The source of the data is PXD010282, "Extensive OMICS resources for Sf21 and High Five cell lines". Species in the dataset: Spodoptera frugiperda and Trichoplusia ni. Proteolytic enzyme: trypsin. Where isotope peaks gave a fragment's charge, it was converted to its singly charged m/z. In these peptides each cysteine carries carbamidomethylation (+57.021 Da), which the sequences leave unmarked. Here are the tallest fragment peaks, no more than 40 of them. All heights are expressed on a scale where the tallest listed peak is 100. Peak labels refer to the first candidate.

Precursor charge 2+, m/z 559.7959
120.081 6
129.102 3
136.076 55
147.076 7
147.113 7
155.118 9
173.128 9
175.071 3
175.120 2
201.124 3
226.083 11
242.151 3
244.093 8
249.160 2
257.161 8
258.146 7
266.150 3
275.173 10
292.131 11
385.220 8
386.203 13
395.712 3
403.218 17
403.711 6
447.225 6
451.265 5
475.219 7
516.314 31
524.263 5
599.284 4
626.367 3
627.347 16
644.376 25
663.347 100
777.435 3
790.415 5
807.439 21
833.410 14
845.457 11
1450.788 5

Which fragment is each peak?
147.11 is y1 +K, 275.17 is y2 +Q, 516.31 is y4 +LQ, 644.38 is y5 +Q, 807.44 is y6 +Y, 475.22 is b4, 129.10 is y1-H2O, 257.16 is y2-H2O, 258.15 is y2-NH3, 385.22 is y3-H2O, 386.20 is y3-NH3, 627.35 is y5-NH3, 790.42 is y6-NH3, 395.71 is y6-NH3^2+, 447.23 is a4, 173.13 is internal SL-CO, 201.12 is internal SL, 242.15 is internal QL, 292.13 is internal YQ, 136.08 is imm(Y)

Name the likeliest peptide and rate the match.
[-17.0265]-QSLYQLQQK
Confidence in the match: 99%
Not ruled out: none